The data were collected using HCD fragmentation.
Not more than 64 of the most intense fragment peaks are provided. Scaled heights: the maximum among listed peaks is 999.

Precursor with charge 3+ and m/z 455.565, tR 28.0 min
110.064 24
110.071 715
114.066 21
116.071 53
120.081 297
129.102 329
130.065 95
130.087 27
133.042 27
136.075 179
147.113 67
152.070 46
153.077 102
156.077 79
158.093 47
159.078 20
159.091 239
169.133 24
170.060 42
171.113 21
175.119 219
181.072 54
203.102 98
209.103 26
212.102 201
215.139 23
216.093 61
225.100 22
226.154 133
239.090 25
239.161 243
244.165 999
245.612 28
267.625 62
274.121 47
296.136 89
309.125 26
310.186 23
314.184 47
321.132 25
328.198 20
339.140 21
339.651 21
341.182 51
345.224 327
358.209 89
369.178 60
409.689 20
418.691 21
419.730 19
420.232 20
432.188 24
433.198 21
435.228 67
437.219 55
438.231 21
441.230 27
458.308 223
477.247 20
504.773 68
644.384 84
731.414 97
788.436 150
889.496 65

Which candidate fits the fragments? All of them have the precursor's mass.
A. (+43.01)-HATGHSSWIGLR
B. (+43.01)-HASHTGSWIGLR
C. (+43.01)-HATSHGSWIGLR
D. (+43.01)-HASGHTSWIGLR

(+43.01)-HASHTGSWIGLR, labeled B. Totals of matched b and y ions: 7 for A, 9 for B, 7 for C and 7 for D.

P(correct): 99%
What each peak is: 175.119 [y1], 345.224 [y3], 458.308 [y4], 644.384 [y5], 731.414 [y6], 788.436 [y7], 889.496 [y8], 181.072 [b1], 339.140 [b3], 158.093 [y1-17], 328.198 [y3-17], 314.184 [y5-17^2], 504.773 [y9-18^2], 321.132 [b3-18], 153.077 [a1], 296.136 [internal ASH], 432.188 [internal TGSW], 110.071 [Imm-H], 159.091 [Imm-W]